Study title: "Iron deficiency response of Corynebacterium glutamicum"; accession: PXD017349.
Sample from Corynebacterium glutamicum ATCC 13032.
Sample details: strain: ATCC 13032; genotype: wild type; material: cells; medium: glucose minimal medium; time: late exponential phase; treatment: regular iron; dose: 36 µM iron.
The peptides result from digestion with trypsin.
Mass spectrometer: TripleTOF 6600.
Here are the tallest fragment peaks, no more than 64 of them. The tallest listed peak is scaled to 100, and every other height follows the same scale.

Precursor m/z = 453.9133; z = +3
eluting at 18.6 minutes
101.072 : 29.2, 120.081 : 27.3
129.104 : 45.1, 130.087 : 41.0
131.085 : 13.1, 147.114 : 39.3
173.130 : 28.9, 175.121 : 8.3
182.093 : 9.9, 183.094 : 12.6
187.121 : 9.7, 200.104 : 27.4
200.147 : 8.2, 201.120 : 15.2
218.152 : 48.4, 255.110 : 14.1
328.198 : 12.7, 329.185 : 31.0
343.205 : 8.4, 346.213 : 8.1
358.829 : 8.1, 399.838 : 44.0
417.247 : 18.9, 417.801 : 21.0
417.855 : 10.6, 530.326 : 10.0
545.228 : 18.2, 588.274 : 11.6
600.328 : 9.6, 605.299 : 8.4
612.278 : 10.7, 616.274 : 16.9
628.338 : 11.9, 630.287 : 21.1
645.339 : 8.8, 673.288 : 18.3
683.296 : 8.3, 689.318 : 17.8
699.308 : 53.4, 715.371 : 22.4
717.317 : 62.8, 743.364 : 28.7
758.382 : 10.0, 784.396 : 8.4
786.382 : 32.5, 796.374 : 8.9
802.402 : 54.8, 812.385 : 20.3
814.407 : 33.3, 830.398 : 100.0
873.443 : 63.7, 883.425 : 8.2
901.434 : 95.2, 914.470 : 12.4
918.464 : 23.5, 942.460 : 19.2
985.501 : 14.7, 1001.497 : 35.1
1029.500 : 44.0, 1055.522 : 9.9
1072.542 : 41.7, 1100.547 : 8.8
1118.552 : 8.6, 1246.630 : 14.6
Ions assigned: 147.11 -> y1 +K, 218.15 -> y2 +A, 346.21 -> y3 +Q, 417.25 -> y4 +A, 530.33 -> y5 +L, 1246.63 -> y12, 201.12 -> b2 +IS, 830.40 -> b8, 129.10 -> y1-H2O, 130.09 -> y1-NH3, 328.20 -> y3-H2O, 329.19 -> y3-NH3, 812.39 -> b8-H2O, 173.13 -> a2, 802.40 -> a8, 101.07 -> Q immonium
Rank 1: ISADRDATLAQAK
How sure: very strong, 99%
Alternatives: n/a
Modifications: none
Molecular formula: C56H98N18O21
Error: +2.0 ppm
Share of listed intensity explained: 33%
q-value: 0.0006
Species: Corynebacterium glutamicum
Residues the ladder does not order: A3-T8